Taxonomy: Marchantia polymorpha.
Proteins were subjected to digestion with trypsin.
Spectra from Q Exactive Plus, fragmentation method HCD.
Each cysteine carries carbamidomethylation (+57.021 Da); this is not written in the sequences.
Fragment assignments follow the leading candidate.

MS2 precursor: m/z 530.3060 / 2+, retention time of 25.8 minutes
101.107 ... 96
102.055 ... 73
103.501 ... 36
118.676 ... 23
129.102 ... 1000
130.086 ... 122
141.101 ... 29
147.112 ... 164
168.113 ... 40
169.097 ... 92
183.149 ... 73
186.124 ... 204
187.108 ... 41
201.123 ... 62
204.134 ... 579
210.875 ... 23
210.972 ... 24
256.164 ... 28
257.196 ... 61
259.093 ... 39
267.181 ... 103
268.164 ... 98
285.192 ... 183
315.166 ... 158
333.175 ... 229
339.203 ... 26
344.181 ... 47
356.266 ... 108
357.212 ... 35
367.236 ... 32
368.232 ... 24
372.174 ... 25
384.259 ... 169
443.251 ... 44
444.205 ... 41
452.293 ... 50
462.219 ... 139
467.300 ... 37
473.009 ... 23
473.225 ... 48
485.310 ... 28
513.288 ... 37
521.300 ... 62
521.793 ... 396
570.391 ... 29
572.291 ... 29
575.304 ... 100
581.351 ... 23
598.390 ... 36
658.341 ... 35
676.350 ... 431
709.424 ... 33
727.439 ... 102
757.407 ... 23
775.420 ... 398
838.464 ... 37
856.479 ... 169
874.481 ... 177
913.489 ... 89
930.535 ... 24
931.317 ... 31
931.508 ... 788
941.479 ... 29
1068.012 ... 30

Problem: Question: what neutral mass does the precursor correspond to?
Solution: With 1.00728 as the proton mass, (m/z − 1.00728) × 2 = 1058.597 Da.

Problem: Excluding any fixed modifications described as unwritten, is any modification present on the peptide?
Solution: None to report.

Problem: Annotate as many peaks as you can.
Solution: a1 101.107; imm. E 102.055; y1-H2O 129.102; y1-NH3 130.086; y1 147.112; b2-H2O 168.113; b2-NH3 169.097; b2 186.124; y2-NH3 187.108; internal-VT 201.123; y2 204.134; internal-GVV 256.164; a3 257.196; internal-EE 259.093; b3-H2O 267.181; b3-NH3 268.164; b3 285.192; y3-H2O 315.166; y3 333.175; internal-TLE 344.181; a4 356.266; internal-GVVT 357.212; b4-NH3 367.236; internal-LEE 372.174; b4 384.259; internal-VTLE 443.251; y4-H2O 444.205; y4 462.219; b5-H2O 467.300; internal-TLEE 473.225; b5 485.310; prec-H2O(2+) 521.300; prec-NH3(2+) 521.793; y5 575.304; b6 598.390; y6-H2O 658.341; y6 676.350; b7-H2O 709.424; b7 727.439; y7-H2O 757.407; y7 775.420; b8-H2O 838.464; b8 856.479; y8 874.481; b9 913.489; y9 931.508

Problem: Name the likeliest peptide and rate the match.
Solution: {"KGVVTLEEGK": "very high"}

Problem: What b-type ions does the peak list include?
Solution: b2, b3, b4, b5, b6, b7, b8 and b9.

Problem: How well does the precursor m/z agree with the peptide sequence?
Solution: Theoretical m/z = 530.3059, thus error = +0.3 ppm.

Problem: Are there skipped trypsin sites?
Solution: 1, namely after K1.